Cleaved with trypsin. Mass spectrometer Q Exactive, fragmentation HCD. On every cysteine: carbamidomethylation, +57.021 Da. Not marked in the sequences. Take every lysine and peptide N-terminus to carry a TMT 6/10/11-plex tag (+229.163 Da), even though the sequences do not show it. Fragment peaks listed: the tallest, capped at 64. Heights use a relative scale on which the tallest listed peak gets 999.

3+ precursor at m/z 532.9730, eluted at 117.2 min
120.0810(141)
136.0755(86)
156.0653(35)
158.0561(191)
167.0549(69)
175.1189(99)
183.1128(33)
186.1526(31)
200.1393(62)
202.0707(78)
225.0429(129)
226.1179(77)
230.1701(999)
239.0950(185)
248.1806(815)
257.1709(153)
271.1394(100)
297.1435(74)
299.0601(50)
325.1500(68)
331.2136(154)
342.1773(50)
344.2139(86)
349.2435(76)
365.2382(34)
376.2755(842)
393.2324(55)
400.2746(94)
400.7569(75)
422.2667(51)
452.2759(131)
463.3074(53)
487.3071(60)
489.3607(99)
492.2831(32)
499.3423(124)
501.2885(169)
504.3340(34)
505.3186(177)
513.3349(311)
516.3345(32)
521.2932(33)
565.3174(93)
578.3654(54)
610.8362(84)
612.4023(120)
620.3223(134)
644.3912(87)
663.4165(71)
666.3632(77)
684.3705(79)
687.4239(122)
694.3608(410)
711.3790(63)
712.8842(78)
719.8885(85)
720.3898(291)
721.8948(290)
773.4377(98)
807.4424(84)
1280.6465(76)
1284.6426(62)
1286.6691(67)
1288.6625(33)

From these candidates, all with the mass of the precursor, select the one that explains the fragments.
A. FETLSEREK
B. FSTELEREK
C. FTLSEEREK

Answer: B
The matched b and y ions number 5 for A, 8 for B and 5 for C.

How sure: 99%
Fragment ions:
120.0810  imm. F
230.1701  intact tag
331.2136  y3^2
349.2435  a1
376.2755  y1
452.2759  y5^2
487.3071  y2-H2O
505.3186  y2
565.3174  b3
610.8362  y8^2
644.3912  y3-NH3
666.3632  a4
694.3608  b4
773.4377  y4-NH3
807.4424  b5